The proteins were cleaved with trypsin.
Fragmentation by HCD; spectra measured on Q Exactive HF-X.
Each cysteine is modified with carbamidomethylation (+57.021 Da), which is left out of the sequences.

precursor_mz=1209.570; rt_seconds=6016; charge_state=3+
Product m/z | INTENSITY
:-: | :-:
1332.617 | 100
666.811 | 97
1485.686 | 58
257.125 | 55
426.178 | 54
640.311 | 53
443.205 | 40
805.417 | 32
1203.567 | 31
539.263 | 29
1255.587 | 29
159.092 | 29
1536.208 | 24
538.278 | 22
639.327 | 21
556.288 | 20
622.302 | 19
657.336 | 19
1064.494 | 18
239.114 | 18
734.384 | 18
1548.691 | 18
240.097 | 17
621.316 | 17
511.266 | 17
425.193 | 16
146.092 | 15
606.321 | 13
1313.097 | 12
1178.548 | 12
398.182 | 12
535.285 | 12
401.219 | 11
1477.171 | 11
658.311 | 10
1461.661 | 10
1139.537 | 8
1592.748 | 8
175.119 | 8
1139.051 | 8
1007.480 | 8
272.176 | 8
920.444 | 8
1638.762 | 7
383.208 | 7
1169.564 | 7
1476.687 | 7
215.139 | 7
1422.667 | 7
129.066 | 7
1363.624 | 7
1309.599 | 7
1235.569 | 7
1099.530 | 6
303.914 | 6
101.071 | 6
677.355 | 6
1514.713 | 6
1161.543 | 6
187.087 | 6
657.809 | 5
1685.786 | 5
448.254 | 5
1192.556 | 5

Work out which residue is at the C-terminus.
Arginine [R].

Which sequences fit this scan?
QQWITPFTN(deam)GDKIGCFALSEPGNGSDAGAASTTAR 0.98

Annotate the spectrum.
* 175.119 = y1 +R
* 448.254 = y4 +TTA
* 535.285 = y5 +S
* 606.321 = y6 +A
* 677.355 = y7 +A
* 734.384 = y8 +G
* 805.417 = y9 +A
* 920.444 = y10 +D
* 1007.480 = y11 +S
* 1064.494 = y12 +G
* 1178.548 = y13 +N
* 1235.569 = y14 +G
* 1332.617 = y15 +P
* 666.811 = y15++
* 1461.661 = y16 +E
* 1548.691 = y17 +S
* 1169.564 = y24++
* 1255.587 = y26++ +GD
* 1313.097 = y27++ +N(deam)
* 1363.624 = y28++ +T
* 1485.686 = y30++ +PF
* 1536.208 = y31++ +T
* 1592.748 = y32++ +I
* 1685.786 = y33++ +W
* 257.125 = b2 +QQ
* 443.205 = b3 +W
* 556.288 = b4 +I
* 657.336 = b5 +T
* 657.809 = y15-H2O++
* 1476.687 = y30-H2O++
* 1477.171 = y30-NH3++
* 239.114 = b2-H2O
* 240.097 = b2-NH3
* 425.193 = b3-H2O
* 426.178 = b3-NH3
* 538.278 = b4-H2O
* 539.263 = b4-NH3
* 639.327 = b5-H2O
* 640.311 = b5-NH3
* 1099.530 = b9-H2O
* 1139.537 = b20-NH3++
* 101.071 = a1
* 1203.567 = prec-H2O+++
* 129.066 = AG internal
* 215.139 = IT internal
* 383.208 = WIT-H2O internal
* 401.219 = WIT internal
* 159.092 = Imm-W

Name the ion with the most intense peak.
Peak at m/z 1332.617, assigned y15: the last 15 residues (PGNGSDAGAASTTAR), charge 1+.

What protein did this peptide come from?
Short-chain specific acyl-CoA dehydrogenase, mitochondrial (Acads, Q07417), residues 137 to 171.

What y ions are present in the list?
y1, y4, y5, y6, y7, y8, y9, y10, y11, y12, y13, y14, y15, y16, y17, y24, y26, y27, y28, y30, y31, y32 and y33.

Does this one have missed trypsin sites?
After K12; 1 in total.